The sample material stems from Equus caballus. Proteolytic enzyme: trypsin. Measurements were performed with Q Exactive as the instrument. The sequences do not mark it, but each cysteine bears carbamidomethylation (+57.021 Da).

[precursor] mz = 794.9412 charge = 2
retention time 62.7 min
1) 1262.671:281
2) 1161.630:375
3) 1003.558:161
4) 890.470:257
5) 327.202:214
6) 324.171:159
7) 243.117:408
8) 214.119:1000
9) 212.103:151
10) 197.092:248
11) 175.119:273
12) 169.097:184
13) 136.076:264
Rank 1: VNLTGTIQLLETMR
Certainty: fairly high, 90%
PTMs: none; Formula: C68H121N19O22S; Theoretical neutral mass: 1587.8654 Da; Precursor mass error: +1.5 ppm; Explained intensity: 71%; Cleavages seen: 6 of 13; Protein: UDP-glucose 4-epimerase (GALE, A0A3Q2LQX9); Protein positions: 107-120; Organism: Equus caballus; Measured neutral mass: 1587.868 Da; Residues the ladder does not order: V1-N2, G5-T6, Q8-M13
What each peak is: y1+ 175.119; b2-NH3+ 197.092; b2+ 214.119; b3+ 327.202; y7+ 890.470; y8+ 1003.558; y10+ 1161.630; y11+ 1262.671